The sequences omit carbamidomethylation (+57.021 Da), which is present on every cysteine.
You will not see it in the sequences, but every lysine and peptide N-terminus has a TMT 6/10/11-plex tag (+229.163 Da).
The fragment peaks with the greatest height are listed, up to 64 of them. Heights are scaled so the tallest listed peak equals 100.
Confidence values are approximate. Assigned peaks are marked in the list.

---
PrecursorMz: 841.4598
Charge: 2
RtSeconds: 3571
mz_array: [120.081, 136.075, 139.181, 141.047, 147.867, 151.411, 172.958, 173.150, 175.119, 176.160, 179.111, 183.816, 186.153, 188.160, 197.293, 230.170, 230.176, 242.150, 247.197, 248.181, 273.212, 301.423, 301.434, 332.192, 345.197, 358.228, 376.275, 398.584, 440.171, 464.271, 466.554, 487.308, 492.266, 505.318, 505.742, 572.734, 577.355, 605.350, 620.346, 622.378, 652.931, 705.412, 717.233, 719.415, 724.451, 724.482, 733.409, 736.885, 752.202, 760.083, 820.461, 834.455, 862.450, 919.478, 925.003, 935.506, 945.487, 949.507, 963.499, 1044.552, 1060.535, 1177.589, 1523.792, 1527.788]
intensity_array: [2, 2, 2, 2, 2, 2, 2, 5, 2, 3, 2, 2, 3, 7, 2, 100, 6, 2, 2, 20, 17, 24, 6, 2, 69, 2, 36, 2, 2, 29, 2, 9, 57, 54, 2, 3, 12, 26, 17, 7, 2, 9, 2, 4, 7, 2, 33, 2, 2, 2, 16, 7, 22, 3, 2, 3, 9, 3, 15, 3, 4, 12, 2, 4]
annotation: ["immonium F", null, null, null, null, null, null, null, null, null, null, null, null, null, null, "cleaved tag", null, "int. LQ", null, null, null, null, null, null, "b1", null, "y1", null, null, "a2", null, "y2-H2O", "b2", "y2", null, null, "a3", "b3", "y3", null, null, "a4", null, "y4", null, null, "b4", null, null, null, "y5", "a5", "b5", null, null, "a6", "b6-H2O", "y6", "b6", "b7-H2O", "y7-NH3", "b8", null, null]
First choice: DFLQETVDEK [99%]
Molecular formula: C69[13C]8H122N14[15N]2O25
Error: +4.4 ppm
Intensity explained: 77%
Backbone bonds with an ion: 9 of 9
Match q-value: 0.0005
Source protein: Centrosomal protein of 135 kDa (Cep135, Q6P5D4)
Species: Mus musculus
Precursor neutral mass: 1680.905 Da
Order taken from the database: none

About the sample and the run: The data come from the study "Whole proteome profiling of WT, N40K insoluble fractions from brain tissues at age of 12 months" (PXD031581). In terms of species, the sample is from Mus musculus. Insoluble proteome of hippocampus from 12-month-old wild-type and N40K transgenic mice (splicing-related Alzheimer's disease model) was profiled to find protein changes in insoluble fractions. Samples were TMT-multiplexed and fractionated by basic pH reverse-phase chromatography before LC-MS/MS. Sample details: run type: fraction series; material: hippocampus; time: 12 months of age; extract: RIPA-insoluble fraction (8 M urea, 2% SDS); tmt mix: wild type and N40K transgenic; fraction: 32. Enzymatic digestion was performed using trypsin. Instrument and fragmentation method: Q Exactive HF, HCD.